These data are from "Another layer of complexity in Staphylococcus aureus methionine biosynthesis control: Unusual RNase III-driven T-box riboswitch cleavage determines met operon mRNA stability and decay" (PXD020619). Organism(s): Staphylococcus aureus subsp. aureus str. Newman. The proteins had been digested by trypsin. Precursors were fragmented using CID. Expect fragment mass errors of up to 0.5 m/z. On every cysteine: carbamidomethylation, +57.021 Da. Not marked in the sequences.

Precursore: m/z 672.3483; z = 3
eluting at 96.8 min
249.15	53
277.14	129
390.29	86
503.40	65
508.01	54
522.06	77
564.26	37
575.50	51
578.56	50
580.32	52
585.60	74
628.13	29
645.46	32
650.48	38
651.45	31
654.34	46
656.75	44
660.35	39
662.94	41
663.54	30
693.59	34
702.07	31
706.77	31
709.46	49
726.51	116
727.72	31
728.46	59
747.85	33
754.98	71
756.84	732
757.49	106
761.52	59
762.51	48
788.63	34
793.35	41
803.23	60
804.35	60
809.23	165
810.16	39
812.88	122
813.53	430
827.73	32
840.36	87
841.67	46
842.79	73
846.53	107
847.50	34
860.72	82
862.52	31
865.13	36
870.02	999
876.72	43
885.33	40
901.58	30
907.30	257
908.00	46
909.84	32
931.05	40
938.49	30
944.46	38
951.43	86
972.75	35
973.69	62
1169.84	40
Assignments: y7 (726.51) | y13++ (728.46) | y14++ (756.84) | y15++ (813.53) | y16++ (870.02) | y17++ (951.43) | b2 (277.14) | b3 (390.29) | b4 (503.40) | b11++ (645.46) | b17++ (931.05) | a2 (249.15)
Proposed peptide: LYLIGDTK(+8)DDFGGSQLEK(+8)
Confidence: firm
Mods: a heavy SILAC label on K8 and a heavy SILAC label on K18
Molecular formula: C77[13C]12H139N17[15N]4O31
Theoretical neutral mass: 2014.0230 Da
Matched intensity: 49%
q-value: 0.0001
Source protein: Phosphoribosylformylglycinamidine synthase subunit PurL (purL, A6QFS7)
Residues: 574-591
Order taken from the database: D6-F11, G12-E17